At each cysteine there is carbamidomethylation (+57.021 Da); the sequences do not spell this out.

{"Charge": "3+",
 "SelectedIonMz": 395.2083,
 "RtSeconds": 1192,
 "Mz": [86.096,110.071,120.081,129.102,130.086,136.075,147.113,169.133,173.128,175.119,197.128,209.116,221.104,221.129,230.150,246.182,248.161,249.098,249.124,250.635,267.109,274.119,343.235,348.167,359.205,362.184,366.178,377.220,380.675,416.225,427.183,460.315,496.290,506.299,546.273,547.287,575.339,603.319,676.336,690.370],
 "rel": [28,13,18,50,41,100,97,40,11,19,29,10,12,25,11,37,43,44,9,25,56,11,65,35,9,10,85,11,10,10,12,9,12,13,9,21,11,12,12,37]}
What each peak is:
147.11	y1 +K
246.18	y2 +V
343.24	y3 +P
506.30	y4 +Y
267.11	b2 +EH
366.18	b3 +V
129.10	y1-H2O
130.09	y1-NH3
603.32	y5-NH3
249.10	b2-H2O
348.17	b3-H2O
546.27	b5-H2O
169.13	int(VP-CO)
197.13	int(VP)
110.07	immonium H
136.08	immonium Y
Leading candidate: EHVPTNYPVK - 99%
Modified residues: none | Molecular formula: C54H82N14O16 | Calculated monoisotopic mass: 1182.6033 Da | Precursor error: -0.2 ppm | Intensity explained: 65% | Backbone bonds with an ion: 6 of 9 | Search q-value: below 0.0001 | Protein: Pre-mRNA processing splicing factor PRP8 (PRP8, A0A125YYU2) | Location: 635-644 | Measured neutral mass: 1182.603 Da | Stretches of unproven order: E1-H2, P4-N6

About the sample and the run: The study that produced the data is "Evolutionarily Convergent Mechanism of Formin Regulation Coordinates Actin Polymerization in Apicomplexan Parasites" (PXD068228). This one is from Toxoplasma gondii ME49. Sample conditions: strain: ME49; extract: in-gel tryptic digest. Protease for the digest: trypsin. Recorded on Orbitrap Eclipse.